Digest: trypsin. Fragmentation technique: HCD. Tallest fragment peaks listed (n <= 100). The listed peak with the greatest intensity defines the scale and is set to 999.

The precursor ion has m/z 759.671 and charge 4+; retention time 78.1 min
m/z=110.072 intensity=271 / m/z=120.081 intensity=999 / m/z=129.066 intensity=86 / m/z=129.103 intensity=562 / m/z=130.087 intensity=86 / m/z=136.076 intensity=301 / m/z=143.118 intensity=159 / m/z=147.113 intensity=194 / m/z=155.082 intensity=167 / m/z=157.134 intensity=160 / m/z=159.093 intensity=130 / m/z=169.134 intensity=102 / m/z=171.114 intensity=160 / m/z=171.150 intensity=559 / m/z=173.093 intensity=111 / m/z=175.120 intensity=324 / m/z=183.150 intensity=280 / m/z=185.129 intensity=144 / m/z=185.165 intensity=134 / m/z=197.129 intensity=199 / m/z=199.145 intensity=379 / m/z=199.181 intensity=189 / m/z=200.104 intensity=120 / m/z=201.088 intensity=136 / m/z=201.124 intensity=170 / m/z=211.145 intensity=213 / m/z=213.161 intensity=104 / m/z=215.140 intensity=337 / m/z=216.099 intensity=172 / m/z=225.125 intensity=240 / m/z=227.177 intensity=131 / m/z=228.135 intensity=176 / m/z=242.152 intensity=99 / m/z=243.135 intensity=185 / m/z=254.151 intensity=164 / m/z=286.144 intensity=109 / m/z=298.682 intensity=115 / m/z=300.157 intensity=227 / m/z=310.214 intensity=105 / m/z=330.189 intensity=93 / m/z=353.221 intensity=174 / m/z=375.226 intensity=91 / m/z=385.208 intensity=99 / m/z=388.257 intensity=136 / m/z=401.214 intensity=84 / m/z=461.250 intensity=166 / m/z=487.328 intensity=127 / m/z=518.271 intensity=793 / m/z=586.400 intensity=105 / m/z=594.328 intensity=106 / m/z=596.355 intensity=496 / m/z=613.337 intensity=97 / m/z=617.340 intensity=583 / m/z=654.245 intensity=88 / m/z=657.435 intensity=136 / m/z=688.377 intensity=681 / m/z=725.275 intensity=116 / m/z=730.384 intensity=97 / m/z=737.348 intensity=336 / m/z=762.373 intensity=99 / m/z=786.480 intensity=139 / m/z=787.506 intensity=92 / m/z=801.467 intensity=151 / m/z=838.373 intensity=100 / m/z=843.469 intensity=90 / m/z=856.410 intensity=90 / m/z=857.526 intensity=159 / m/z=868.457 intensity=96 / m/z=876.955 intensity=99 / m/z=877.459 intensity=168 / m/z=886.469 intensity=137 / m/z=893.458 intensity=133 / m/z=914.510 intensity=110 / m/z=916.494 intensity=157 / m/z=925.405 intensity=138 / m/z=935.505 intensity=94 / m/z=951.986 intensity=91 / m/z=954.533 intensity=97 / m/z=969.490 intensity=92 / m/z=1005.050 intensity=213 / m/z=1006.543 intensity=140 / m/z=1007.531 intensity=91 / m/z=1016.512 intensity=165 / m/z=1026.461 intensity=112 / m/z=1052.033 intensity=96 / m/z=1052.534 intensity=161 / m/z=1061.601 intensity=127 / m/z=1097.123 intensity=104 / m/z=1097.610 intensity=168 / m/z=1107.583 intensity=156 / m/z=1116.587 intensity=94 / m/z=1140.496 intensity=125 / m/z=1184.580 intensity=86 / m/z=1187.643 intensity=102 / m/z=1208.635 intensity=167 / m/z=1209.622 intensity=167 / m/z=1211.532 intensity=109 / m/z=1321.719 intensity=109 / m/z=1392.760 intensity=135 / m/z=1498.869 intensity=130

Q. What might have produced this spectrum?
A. VVMATDLLALTTLRPPGEIGADIAVGSAQR - firm

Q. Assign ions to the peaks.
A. 171.150 -> a2, 175.120 -> y1, 199.145 -> b2, 216.099 -> internal GSA, 228.135 -> internal AVG, 242.152 -> internal IGA, 300.157 -> internal GEI, 330.189 -> b3, 461.250 -> y4, 518.271 -> y5, 617.340 -> y6, 688.377 -> y7, 730.384 -> b7, 801.467 -> y8, 843.469 -> b8, 914.510 -> b9, 916.494 -> y9, 954.533 -> y19²⁺, 1005.050 -> y20²⁺, 1061.601 -> y21²⁺, 1097.123 -> y22²⁺, 1498.869 -> b14

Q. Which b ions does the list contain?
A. b2, b3, b7, b8, b9 and b14.

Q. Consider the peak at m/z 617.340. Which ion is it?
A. The peak at m/z 617.340 belongs to y6, i.e. the last 6 residues (VGSAQR), charge 1+.

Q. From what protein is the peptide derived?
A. Glycine cleavage system P protein (LOC123070375, A0A9R1JUM5), residues 302 to 331 (not unique: other genes encoding it, 2).